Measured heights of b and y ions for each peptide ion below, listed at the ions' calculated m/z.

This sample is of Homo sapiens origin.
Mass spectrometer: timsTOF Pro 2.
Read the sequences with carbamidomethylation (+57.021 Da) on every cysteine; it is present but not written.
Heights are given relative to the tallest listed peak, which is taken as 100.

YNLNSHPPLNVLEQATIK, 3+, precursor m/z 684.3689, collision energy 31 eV
278.114 <73> "b2"
391.198 <25> "b3"
401.737 <100> "y7^2"
413.696 <31> "b7^2"
432.282 <48> "y4"
560.340 <55> "y5"
575.786 <27> "b10^2"
625.320 <27> "b11^2"
661.888 <51> "y12^2"
689.383 <40> "y6"
802.467 <44> "y7"
830.954 <43> "y15^2"
887.497 <29> "y16^2"
896.455 <59> "b16^2"
901.535 <35> "y8"
944.518 <45> "y17^2"
1015.578 <18> "y9"
1036.521 <19> "b9"
1150.564 <20> "b10"
1249.632 <30> "b11"
1322.768 <38> "y12"

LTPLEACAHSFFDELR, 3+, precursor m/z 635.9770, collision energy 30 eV
288.203 <47> "y2"
417.246 <96> "y3"
641.288 <100> "y10^2"
676.806 <99> "y11^2"
741.328 <60> "y12^2"
797.870 <64> "y13^2"
826.409 <43> "y6"
846.396 <38> "y14^2"
913.441 <67> "y7"
993.482 <25> "b9"
1050.500 <35> "y8"
1352.605 <15> "y11"

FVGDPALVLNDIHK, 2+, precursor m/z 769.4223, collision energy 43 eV
247.144 <22> "b2"
284.172 <45> "y2"
397.256 <27> "y3"
419.193 <33> "b4"
512.283 <44> "y4"
516.245 <38> "b5"
587.282 <35> "b6"
626.326 <100> "y5"
700.366 <48> "b7"
739.410 <36> "y6"
799.435 <26> "b8"
838.478 <89> "y7"
912.519 <21> "b9"
951.562 <10> "y8"
1022.599 <50> "y9"
1119.652 <41> "y10"
1141.589 <29> "b11"
1234.679 <40> "y11"
1291.700 <35> "y12"

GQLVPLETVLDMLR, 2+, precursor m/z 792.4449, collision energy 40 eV
186.087 <4> "b2"
288.203 <7> "y2"
299.171 <38> "b3"
398.240 <17> "b4"
419.243 <20> "y3"
495.293 <5> "b5"
534.270 <5> "y4"
608.377 <8> "b6"
647.354 <15> "y5"
737.419 <5> "b7"
746.423 <17> "y6"
838.467 <8> "b8"
847.471 <31> "y7"
937.535 <6> "b9"
976.513 <31> "y8"
1089.597 <12> "y9"
1186.650 <100> "y10"
1285.718 <17> "y11"
1398.802 <5> "y12"

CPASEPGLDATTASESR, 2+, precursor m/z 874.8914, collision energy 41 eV
329.128 <37> "b3"
545.202 <40> "b5"
822.395 <99> "y8"
937.422 <69> "y9"
1204.580 <100> "y12"

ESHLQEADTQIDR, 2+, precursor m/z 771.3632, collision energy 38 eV
354.141 <100> "b3"
595.283 <78> "b5"
632.336 <28> "y5"
747.363 <30> "y6"
818.400 <33> "y7"
947.443 <9> "y8"
1011.438 <31> "b9"
1075.501 <37> "y9"
1188.585 <46> "y10"

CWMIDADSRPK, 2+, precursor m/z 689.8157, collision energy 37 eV
347.117 <62> "b2"
478.158 <65> "b3"
487.299 <50> "y4"
673.363 <61> "y6"
788.390 <100> "y7"
901.474 <31> "y8"
1032.514 <33> "y9"

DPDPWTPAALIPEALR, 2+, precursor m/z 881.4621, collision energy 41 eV
288.203 <38> "y2"
425.167 <33> "b4"
585.336 <62> "y5"
611.246 <73> "b5"
698.420 <60> "y6"
712.294 <100> "b6"
809.346 <50> "b7"
811.504 <25> "y7"
880.384 <19> "b8"
882.541 <25> "y8"
951.421 <42> "b9"
953.578 <42> "y9"
1050.631 <78> "y10"
1064.505 <22> "b10"
1151.678 <15> "y11"
1177.589 <57> "b11"
1337.758 <43> "y12"
1434.810 <32> "y13"

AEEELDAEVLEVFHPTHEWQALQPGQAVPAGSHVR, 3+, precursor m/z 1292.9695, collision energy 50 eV
459.172 <79> "b4"
572.256 <73> "b5"
626.337 <30> "y6"
708.889 <44> "y14^2"
723.390 <62> "y7"
808.437 <70> "y16^2"
887.363 <59> "b8"
986.431 <50> "b9"
1021.554 <6> "y10"
1099.515 <34> "b10"
1133.577 <61> "y21^2"
1175.628 <42> "y12"
1195.550 <100> "b20^2"
1275.641 <55> "y23^2"
1287.611 <45> "b22^2"
1351.640 <51> "b23^2"
1661.804 <6> "b30^2"

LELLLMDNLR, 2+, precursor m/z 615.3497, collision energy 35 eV
243.134 <19> "b2"
356.218 <26> "b3"
402.246 <17> "y3"
469.302 <20> "b4"
517.273 <30> "y4"
648.313 <68> "y5"
761.397 <100> "y6"
874.482 <52> "y7"
987.566 <37> "y8"
1055.581 <12> "b9"
1116.608 <26> "y9"

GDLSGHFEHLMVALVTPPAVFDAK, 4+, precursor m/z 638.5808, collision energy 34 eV
333.177 <20> "y3"
374.205 <56> "y7^2"
422.185 <12> "b8^2"
422.732 <47> "y8^2"
430.193 <19> "b5"
480.245 <23> "y4"
490.715 <71> "b9^2"
547.257 <81> "b10^2"
567.252 <14> "b6"
579.314 <49> "y5"
579.332 <33> "y11^2"
612.777 <57> "b11^2"
650.351 <23> "y6"
662.311 <99> "b12^2"
697.830 <100> "b13^2"
714.321 <19> "b7"
747.404 <89> "y7"
754.372 <37> "b14^2"
843.363 <47> "b8"
844.456 <90> "y8"
945.504 <9> "y9"
980.422 <40> "b9"
1044.572 <13> "y10"
1093.506 <12> "b10"
1224.547 <16> "b11"
1394.652 <14> "b13"

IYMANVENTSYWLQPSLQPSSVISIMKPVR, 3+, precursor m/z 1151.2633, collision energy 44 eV
250.171 <30> "y4^2"
277.155 <64> "b2"
371.240 <49> "y3"
630.376 <21> "y5"
657.384 <100> "y12^2"
692.344 <40> "b6"
721.413 <39> "y13^2"
821.386 <12> "b7"
869.998 <53> "y16^2"
934.027 <41> "y17^2"
935.429 <52> "b8"
943.576 <50> "y8"
1042.644 <28> "y9"
1083.609 <74> "y19^2"
1208.656 <62> "y21^2"
1316.202 <100> "y23^2"
1380.723 <57> "y24^2"

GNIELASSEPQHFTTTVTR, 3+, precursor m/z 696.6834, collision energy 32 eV
285.156 <43> "b3"
414.198 <35> "b4"
476.283 <41> "y4"
481.756 <38> "y8^2"
527.282 <36> "b5"
577.330 <16> "y5"
594.312 <52> "y10^2"
598.320 <36> "b6"
658.833 <38> "y11^2"
678.378 <40> "y6"
702.349 <10> "y12^2"
745.865 <53> "y13^2"
772.384 <48> "b8"
781.384 <49> "y14^2"
825.446 <60> "y7"
837.926 <100> "y15^2"
902.447 <20> "y16^2"
958.989 <30> "y17^2"
962.505 <19> "y8"
1187.617 <47> "y10"